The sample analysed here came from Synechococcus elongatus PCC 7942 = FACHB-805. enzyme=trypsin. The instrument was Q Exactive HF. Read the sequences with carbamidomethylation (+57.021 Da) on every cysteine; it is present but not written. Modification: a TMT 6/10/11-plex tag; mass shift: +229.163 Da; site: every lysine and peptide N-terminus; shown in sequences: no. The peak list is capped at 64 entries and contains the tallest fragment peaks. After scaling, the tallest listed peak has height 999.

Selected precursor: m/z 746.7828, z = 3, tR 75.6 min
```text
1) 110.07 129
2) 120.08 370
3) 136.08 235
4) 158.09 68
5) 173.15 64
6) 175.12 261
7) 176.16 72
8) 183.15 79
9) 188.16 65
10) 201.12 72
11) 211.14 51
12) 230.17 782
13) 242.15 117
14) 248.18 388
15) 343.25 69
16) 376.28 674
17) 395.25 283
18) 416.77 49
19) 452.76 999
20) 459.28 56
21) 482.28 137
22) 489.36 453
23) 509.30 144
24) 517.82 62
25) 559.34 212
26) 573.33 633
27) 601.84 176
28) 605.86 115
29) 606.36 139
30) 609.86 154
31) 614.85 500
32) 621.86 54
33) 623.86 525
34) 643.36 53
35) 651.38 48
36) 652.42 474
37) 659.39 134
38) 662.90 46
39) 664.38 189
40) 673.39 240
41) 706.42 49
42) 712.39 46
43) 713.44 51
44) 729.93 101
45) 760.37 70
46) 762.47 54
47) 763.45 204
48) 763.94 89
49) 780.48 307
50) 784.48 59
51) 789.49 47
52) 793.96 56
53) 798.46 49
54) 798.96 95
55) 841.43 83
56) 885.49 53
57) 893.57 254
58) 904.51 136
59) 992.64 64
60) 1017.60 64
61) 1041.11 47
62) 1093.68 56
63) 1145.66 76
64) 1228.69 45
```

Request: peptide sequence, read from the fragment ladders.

The uncharged mass of the precursor at m/z 746.7828 (3+) is 2237.327 Da.

For the y series, read from the C-terminus and start from water plus a proton (19.018):
y1 376.28: +357.26 = K(+229.16)
y2 489.36: +113.08 = L/I
y3 652.42: +163.06 = Y
y4 780.48: +128.06 = Q
y5 893.57: +113.09 = L/I
y6 992.64: +99.07 = V
y7 1093.68: +101.04 = T
Last y ion to MH+: 1144.65 = an unresolved gap

The b series goes from the N-terminus, and its starting value is a proton (1.007):
b ion 789.49: +788.48 = an unresolved gap
b ion 904.51: +115.02 = D
b ion 1017.60: +113.09 = L/I
b ion 1145.66: +128.06 = Q

From these steps alone: <788.48>DLQTVLQYLK. Mass does not tell L from I, so L stands for either.

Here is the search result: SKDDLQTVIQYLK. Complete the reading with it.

788.48 Da is [TMT6plex]-SK[TMT6plex]D, whose residues add up to 788.480.
Its calculated mass is 2237.324 Da, and the precursor gives 2237.327.

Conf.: near certain
Matched peaks: b4^2 = 452.76, whole tag = 230.17, y1 = 376.28, b6^2 = 573.33, b7^2 = 623.86, b7-H2O^2 = 614.85, y3 = 652.42, y2 = 489.36, y4 = 780.48, b3^2 = 395.25, y5 = 893.57, b8^2 = 673.39, imm(Y) = 136.08, y4-NH3 = 763.45, b8-H2O^2 = 664.38, b5^2 = 509.30, b4 = 904.51, internal-LQ = 242.15, b9^2 = 729.93, b6 = 1145.66, internal-TV = 201.12, b5 = 1017.60, y6 = 992.64, y7 = 1093.68, b10^2 = 793.96, y4-H2O = 762.47, b3 = 789.49, b7-H2O = 1228.69